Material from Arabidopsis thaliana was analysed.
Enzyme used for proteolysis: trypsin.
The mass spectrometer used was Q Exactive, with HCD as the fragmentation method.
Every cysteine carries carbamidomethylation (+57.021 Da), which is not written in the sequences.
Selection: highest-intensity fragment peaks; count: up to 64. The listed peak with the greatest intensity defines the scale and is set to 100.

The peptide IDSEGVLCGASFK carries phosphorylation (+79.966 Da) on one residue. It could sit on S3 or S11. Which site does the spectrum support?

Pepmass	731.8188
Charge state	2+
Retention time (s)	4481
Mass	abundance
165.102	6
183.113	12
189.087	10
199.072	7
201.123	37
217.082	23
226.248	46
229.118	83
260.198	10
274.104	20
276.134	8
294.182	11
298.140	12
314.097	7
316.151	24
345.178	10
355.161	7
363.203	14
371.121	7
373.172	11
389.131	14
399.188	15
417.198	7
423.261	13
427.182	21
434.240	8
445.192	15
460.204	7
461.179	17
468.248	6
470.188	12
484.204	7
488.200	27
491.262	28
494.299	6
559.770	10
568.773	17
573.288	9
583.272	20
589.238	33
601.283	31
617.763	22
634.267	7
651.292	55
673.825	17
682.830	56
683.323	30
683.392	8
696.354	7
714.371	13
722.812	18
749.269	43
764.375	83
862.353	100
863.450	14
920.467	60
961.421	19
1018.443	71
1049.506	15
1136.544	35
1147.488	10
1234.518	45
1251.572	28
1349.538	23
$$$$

S11 accounts for y6+ at 749.269, y7+ at 862.353 and y9+ at 1018.443, which S3 cannot do. S11 is the site: IDSEGVLCGAS(+79.97)FK.

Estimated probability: 0.99
Assignments: {"int. SE-CO": 189.09, "int. SE-H2O": 199.07, "a2+": 201.12, "int. SE": 217.08, "b2+": 229.12, "int. SEG": 274.10, "y2+": 294.18, "b3-H2O+": 298.14, "b3+": 316.15, "y3-H3PO4+": 363.20, "int. SEGV": 373.17, "int. DSEG": 389.13, "a4+": 417.20, "b4-H2O+": 427.18, "y4-H3PO4+": 434.24, "b4+": 445.19, "y3+": 461.18, "b5-H2O+": 484.20, "y5-H3PO4+": 491.26, "y11-H3PO4++": 568.77, "a6+": 573.29, "b6-H2O+": 583.27, "y5+": 589.24, "b6+": 601.28, "y11++": 617.76, "y6-H3PO4+": 651.29, "parent-H3PO4++": 682.83, "b7-H2O+": 696.35, "b7+": 714.37, "parent-H2O++": 722.81, "y6+": 749.27, "y7-H3PO4+": 764.38, "y7+": 862.35, "y8-H3PO4+": 863.45, "y9-H3PO4+": 920.47, "y8+": 961.42, "y9+": 1018.44, "y10-H3PO4+": 1049.51, "y11-H3PO4+": 1136.54, "y10+": 1147.49, "y11+": 1234.52, "y12-H3PO4+": 1251.57, "y12+": 1349.54}